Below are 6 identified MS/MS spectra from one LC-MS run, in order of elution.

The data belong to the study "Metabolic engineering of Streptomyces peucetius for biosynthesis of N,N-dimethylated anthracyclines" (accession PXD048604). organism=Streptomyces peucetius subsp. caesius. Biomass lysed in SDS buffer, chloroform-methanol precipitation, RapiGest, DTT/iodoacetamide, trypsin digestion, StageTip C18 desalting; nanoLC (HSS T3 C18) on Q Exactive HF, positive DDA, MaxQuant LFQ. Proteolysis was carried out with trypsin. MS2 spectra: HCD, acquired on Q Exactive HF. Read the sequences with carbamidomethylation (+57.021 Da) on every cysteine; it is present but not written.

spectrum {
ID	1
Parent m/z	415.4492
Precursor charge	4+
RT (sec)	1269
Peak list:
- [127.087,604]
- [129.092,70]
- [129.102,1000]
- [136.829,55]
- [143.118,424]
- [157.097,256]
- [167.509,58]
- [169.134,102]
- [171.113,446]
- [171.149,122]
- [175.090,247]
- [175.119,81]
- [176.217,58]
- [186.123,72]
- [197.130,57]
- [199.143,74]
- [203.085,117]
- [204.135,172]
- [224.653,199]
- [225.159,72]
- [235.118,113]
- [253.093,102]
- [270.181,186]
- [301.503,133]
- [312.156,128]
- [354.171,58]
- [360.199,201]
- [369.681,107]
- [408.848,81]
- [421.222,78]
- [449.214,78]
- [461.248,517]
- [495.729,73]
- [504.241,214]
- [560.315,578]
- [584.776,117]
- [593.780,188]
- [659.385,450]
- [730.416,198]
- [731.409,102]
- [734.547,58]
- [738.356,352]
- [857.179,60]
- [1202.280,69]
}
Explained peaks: {"204.14": "y2 +GK", "504.24": "y6", "738.36": "y8 +PH", "369.68": "y8^2", "495.73": "y10^2 +DH", "593.78": "y12^2 +PV", "157.10": "b2 +GV", "186.12": "y2-H2O", "584.78": "y12-H2O^2", "129.10": "a2", "312.16": "int(PVD)", "449.21": "int(PVDH)"}
Best candidate: GVAMNPVDHPHGGGEGK, good
Chemical formula: C69H107N23O23S; Protein match: Large ribosomal subunit protein uL2 (rplB, A0ABY6IB14); Neutral mass: 1657.768 Da

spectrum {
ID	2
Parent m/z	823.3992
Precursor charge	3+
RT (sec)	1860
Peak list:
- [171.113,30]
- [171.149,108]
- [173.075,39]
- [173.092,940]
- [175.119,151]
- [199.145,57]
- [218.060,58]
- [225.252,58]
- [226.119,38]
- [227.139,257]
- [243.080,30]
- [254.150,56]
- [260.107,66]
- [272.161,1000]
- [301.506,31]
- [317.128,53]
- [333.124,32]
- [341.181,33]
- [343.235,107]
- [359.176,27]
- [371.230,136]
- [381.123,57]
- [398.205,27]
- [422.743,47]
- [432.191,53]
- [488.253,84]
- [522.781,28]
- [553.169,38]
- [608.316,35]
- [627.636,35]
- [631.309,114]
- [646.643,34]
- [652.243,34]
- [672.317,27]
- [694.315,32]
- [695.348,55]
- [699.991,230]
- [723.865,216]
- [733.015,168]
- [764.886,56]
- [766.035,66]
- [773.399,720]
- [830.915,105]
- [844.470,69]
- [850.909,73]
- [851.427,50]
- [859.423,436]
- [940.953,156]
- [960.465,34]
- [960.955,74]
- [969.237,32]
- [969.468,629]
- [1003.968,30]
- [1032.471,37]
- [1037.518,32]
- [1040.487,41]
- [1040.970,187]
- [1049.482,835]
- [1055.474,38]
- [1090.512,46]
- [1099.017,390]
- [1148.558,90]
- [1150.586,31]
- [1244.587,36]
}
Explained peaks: {"175.12": "y1 +R", "488.25": "y5", "844.47": "y8 +SLR", "422.74": "y8^2", "522.78": "y10^2 +AE", "631.31": "y12^2 +GC", "695.35": "y13^2 +K", "723.87": "y14^2 +G", "773.40": "y15^2 +V", "830.92": "y16^2 +D", "859.42": "y17^2 +G", "940.95": "y18^2 +Y", "969.47": "y19^2 +G", "1049.48": "y20^2 +C", "1099.02": "y21^2 +V", "733.02": "y21^3", "1148.56": "y22^2 +V", "766.04": "y22^3", "173.09": "b2 +TA", "272.16": "b3 +V", "371.23": "b4 +V", "1244.59": "y12-NH3", "764.89": "y15-NH3^2", "850.91": "y17-NH3^2", "960.47": "y19-H2O^2", "960.96": "y19-NH3^2", "1040.49": "y20-H2O^2", "1040.97": "y20-NH3^2", "1090.51": "y21-NH3^2", "254.15": "b3-H2O", "343.24": "a4", "171.11": "int(AV)", "171.15": "int(VV-CO)", "199.15": "int(VV)", "218.06": "int(CG)", "260.11": "int(VC)", "317.13": "int(VCG)", "359.18": "int(VVC)", "381.12": "int(CGY)"}
Best candidate: TAVVCGYGDVGKGCAESLRGQGAR, firm
Chemical formula: C100H166N34O35S2; Protein match: Adenosylhomocysteinase (ahcY, A0ABY6I9L0); Neutral mass: 2467.176 Da

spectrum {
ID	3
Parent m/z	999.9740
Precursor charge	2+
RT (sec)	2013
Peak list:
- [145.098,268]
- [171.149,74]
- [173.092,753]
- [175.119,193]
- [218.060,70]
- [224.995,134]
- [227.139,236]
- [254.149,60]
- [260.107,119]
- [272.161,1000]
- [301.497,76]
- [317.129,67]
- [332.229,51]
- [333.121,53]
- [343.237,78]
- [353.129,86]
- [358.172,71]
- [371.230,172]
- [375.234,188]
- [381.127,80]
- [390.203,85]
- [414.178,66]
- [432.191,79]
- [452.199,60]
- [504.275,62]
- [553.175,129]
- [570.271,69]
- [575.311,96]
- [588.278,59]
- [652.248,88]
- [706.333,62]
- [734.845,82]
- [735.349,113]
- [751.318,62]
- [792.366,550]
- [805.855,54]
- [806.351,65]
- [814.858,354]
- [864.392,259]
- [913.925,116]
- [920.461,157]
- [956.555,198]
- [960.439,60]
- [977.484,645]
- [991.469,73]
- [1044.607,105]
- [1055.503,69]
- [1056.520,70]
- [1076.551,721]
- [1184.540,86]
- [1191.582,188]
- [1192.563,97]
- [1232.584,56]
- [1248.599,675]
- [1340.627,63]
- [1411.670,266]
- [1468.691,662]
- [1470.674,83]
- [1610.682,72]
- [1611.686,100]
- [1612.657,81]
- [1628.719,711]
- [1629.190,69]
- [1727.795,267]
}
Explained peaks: {"175.12": "y1 +R", "375.23": "y3 +SL", "504.28": "y4 +E", "575.31": "y5 +A", "735.35": "y6 +C", "792.37": "y7 +G", "920.46": "y8 +K", "977.48": "y9 +G", "1076.55": "y10 +V", "1191.58": "y11 +D", "1248.60": "y12 +G", "1411.67": "y13 +Y", "706.33": "y13^2", "1468.69": "y14 +G", "734.85": "y14^2", "1628.72": "y15 +C", "814.86": "y15^2", "1727.80": "y16 +V", "864.39": "y16^2", "913.93": "y17^2 +V", "173.09": "b2 +TA", "272.16": "b3 +V", "371.23": "b4 +V", "588.28": "b6 +CG", "960.44": "y9-NH3", "1610.68": "y15-H2O", "1611.69": "y15-NH3", "805.86": "y15-H2O^2", "806.35": "y15-NH3^2", "254.15": "b3-H2O", "570.27": "b6-H2O", "145.10": "a2", "343.24": "a4", "991.47": "p-NH3^2", "218.06": "int(CG)", "260.11": "int(VC)", "317.13": "int(VCG)"}
Best candidate: TAVVCGYGDVGKGCAESLR, firm
Chemical formula: C82H135N25O29S2; Protein match: Adenosylhomocysteinase (ahcY, A0ABY6I9L0); Neutral mass: 1997.933 Da

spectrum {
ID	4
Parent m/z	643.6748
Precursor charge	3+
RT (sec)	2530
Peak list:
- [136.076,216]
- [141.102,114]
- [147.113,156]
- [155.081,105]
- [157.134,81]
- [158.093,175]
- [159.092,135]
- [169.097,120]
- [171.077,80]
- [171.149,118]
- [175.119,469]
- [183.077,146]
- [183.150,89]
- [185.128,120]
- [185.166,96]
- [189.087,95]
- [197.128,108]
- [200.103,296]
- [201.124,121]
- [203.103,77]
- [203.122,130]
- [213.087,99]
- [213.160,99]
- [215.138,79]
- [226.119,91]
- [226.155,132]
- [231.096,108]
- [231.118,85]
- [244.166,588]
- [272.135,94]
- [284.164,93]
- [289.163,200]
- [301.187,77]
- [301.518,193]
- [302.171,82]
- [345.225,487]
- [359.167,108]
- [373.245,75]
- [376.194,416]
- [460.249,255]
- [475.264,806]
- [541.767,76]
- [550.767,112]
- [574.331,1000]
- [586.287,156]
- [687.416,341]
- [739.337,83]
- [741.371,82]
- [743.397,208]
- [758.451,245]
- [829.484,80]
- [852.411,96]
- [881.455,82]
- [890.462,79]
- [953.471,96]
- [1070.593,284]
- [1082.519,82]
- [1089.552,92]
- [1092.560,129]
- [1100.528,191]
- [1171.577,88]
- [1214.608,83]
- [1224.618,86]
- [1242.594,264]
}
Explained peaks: {"175.12": "y1 +R", "289.16": "y3 +GG", "376.19": "y4 +S", "475.26": "y5 +V", "574.33": "y6 +V", "687.42": "y7 +I", "758.45": "y8 +A", "829.48": "y9 +A", "1100.53": "b10", "550.77": "b10^2", "1171.58": "b11 +A", "586.29": "b11^2", "1242.59": "b12 +A", "158.09": "y1-NH3", "272.14": "y3-NH3", "359.17": "y4-NH3", "739.34": "b7-H2O", "852.41": "b8-H2O", "953.47": "b9-H2O", "1082.52": "b10-H2O", "541.77": "b10-H2O^2", "189.09": "a2", "1214.61": "a12", "157.13": "int(AI-CO)", "185.13": "int(AI)", "185.17": "int(IV-CO)", "197.13": "int(LT-H2O)", "203.10": "int(TE-CO)", "213.09": "int(TE-H2O)", "213.16": "int(IV)", "215.14": "int(LT)", "231.10": "int(TE)"}
Best candidate: ESTGRPELTEAAIVVSGGR, good
Chemical formula: C80H137N25O30; Protein match: Electron transfer flavoprotein subunit alpha/FixB family protein (OGH68_04225, A0ABY6I1B5); Neutral mass: 1928.003 Da

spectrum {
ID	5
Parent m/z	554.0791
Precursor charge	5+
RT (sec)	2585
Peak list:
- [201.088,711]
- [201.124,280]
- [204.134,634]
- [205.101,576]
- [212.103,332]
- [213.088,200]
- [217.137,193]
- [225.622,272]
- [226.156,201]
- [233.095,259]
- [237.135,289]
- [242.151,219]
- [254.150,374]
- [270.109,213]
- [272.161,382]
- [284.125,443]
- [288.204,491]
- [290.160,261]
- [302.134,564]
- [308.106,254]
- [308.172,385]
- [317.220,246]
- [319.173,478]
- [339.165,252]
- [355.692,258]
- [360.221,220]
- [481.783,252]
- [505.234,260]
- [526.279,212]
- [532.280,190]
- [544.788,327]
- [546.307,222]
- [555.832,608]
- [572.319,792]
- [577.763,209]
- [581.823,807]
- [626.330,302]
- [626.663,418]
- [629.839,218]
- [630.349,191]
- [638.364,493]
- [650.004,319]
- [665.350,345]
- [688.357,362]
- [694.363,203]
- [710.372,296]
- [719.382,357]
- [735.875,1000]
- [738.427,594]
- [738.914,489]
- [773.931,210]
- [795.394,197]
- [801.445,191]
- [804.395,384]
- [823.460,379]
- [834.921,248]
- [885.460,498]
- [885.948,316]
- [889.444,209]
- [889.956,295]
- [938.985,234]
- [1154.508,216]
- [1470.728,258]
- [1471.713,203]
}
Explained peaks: {"204.13": "y2 +GK", "317.22": "y3 +I", "572.32": "y9^2", "629.84": "y10^2 +D", "1470.73": "y12 +PD", "735.88": "y12^2", "804.40": "y13^2 +H", "889.44": "y15^2 +AV", "938.99": "y16^2 +V", "626.33": "y16^3", "650.00": "y17^3 +A", "201.09": "b2 +AE", "302.13": "b3 +T", "795.39": "y13-H2O^2", "284.13": "b3-H2O", "242.15": "int(AVA)", "254.15": "int(TAV-H2O)", "272.16": "int(TAV)", "308.17": "int(AVH)", "626.66": "y16^3 13C"}
Best candidate: AETMLGDTAVAVHPDDERYQHLIGK, good
Chemical formula: C119H188N34O40S; Neutral mass: 2765.359 Da

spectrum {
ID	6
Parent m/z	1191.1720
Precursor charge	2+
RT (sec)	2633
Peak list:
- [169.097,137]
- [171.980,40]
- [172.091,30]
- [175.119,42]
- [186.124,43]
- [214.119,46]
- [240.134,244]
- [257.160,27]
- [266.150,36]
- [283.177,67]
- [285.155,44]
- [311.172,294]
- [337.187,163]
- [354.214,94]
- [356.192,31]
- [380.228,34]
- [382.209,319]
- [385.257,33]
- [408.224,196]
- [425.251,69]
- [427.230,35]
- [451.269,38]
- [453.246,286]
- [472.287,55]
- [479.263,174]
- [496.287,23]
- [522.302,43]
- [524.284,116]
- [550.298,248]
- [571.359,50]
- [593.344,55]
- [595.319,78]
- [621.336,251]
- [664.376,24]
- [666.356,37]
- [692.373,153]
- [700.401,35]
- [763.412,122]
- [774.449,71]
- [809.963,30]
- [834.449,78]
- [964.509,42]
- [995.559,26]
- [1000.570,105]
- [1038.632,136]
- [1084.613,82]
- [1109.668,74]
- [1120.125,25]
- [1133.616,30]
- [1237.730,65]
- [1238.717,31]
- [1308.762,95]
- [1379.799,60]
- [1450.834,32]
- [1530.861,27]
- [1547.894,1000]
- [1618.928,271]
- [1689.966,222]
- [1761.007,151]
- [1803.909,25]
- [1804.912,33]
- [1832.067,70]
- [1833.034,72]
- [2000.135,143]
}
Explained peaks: {"175.12": "y1 +R", "385.26": "y3 +PL", "472.29": "y4 +S", "571.36": "y5 +V", "700.40": "y6 +E", "1038.63": "y9 +PKL", "1109.67": "y10 +A", "1237.73": "y11 +Q", "1308.76": "y12 +A", "1379.80": "y13 +A", "1450.83": "y14 +A", "1547.89": "y15 +P", "774.45": "y15^2", "1618.93": "y16 +A", "809.96": "y16^2", "1689.97": "y17 +A", "1761.01": "y18 +A", "2000.14": "y21 +PAA", "1000.57": "y21^2", "1084.61": "y23^2 +PA", "1120.13": "y24^2 +A", "214.12": "b3 +AAA", "311.17": "b4 +P", "382.21": "b5 +A", "479.26": "b6 +P", "550.30": "b7 +A", "621.34": "b8 +A", "692.37": "b9 +A", "763.41": "b10 +A", "834.45": "b11 +A", "1530.86": "y15-NH3", "186.12": "a3", "283.18": "a4", "354.21": "a5", "451.27": "a6", "522.30": "a7", "593.34": "a8", "664.38": "a9", "169.10": "int(AP)", "240.13": "int(AAP)", "266.15": "int(PAP)", "285.16": "int(AAAA)", "337.19": "int(APAP)", "408.22": "int(PAPAA)", "425.25": "int(QAPK)", "453.25": "int(PAAAAA)"}
Best candidate: AAAPAPAAAAAPAAAQAPKLEVSPLR, firm
Chemical formula: C106H177N31O31; Protein match: Dihydrolipoamide acetyltransferase component of pyruvate dehydrogenase complex (sucB, A0ABY6I6W8); Neutral mass: 2380.329 Da